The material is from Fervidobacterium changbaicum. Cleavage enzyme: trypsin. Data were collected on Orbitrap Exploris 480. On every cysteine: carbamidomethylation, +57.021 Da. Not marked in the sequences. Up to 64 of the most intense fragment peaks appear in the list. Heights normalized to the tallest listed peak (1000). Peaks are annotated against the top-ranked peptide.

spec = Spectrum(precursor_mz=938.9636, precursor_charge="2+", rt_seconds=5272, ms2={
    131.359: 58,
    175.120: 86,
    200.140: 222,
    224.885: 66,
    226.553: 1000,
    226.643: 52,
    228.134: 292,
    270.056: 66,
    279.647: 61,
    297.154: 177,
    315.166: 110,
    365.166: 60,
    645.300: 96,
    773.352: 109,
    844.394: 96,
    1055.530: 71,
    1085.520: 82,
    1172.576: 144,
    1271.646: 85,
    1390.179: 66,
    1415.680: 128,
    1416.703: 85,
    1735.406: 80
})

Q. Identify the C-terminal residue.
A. Aspartate [D].

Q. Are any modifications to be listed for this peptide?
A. Negative.

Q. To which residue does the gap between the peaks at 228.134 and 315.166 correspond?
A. The two peaks differ by 87.032; this matches serine (S), residue mass 87.032.

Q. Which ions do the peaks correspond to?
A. 645.300 -> y6, 773.352 -> y8 +GA, 844.394 -> y9 +A, 1085.520 -> y11 +LQ, 1172.576 -> y12 +S, 1271.646 -> y13 +V, 1415.680 -> y15 +GS, 228.134 -> b2 +NL, 315.166 -> b3 +S, 297.154 -> b3-18, 200.140 -> a2

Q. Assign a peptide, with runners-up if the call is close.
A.
1) NLSFGSVSLQAGAHFGGID | 99%

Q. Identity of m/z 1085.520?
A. The annotation at m/z 1085.520 is y11, which stands for the last 11 residues (LQAGAHFGGID), charge 1+.

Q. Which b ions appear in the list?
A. b2 and b3.

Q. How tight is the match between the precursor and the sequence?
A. The calculated m/z is 938.9630, so the error is +0.6 ppm.